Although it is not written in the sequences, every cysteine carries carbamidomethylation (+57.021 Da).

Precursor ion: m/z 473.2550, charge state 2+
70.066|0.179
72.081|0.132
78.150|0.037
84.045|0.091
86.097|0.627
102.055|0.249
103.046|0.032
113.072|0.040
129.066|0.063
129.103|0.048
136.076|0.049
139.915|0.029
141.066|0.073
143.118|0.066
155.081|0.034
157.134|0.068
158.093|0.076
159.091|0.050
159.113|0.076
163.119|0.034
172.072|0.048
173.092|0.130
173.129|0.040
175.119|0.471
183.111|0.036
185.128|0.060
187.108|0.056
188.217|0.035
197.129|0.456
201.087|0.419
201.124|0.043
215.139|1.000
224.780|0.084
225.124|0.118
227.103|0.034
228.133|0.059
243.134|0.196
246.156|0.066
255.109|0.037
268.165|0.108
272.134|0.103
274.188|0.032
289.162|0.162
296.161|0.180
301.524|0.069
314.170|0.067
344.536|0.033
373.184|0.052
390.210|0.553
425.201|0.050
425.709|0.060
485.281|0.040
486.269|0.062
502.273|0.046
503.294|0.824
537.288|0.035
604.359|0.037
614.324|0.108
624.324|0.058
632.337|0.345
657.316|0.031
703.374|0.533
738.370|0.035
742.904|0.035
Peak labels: 175.119 y1 +R, 289.162 y2 +N, 390.210 y3 +T, 503.294 y4 +I, 632.337 y5 +E, 703.374 y6 +A, 243.134 b2 +EL, 314.170 b3 +A, 158.093 y1-NH3, 272.134 y2-NH3, 373.184 y3-NH3, 485.281 y4-H2O, 486.269 y4-NH3, 614.324 y5-H2O, 225.124 b2-H2O, 296.161 b3-H2O, 425.201 b4-H2O, 102.055 a1, 215.139 a2, 157.134 internal LA-CO, 173.092 internal AE-CO, 185.128 internal LA, 201.087 internal AE, 84.045 immonium E-H2O, 86.097 immonium L/I
Proposed sequence: ELAEITNR
Certainty: moderate
Also possible: ELAELTNR (very low)
I/L variants: identical fragment masses.
Observed mass: 944.495 Da

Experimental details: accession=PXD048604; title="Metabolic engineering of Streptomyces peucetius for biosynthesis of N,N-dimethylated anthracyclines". This one is from Streptomyces peucetius subsp. caesius. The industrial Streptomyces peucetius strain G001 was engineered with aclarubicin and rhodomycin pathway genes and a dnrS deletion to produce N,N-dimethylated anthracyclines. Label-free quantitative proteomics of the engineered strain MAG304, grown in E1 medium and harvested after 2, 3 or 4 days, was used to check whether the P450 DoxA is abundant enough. Digestion enzyme: trypsin. Spectra from Q Exactive HF, fragmentation method HCD.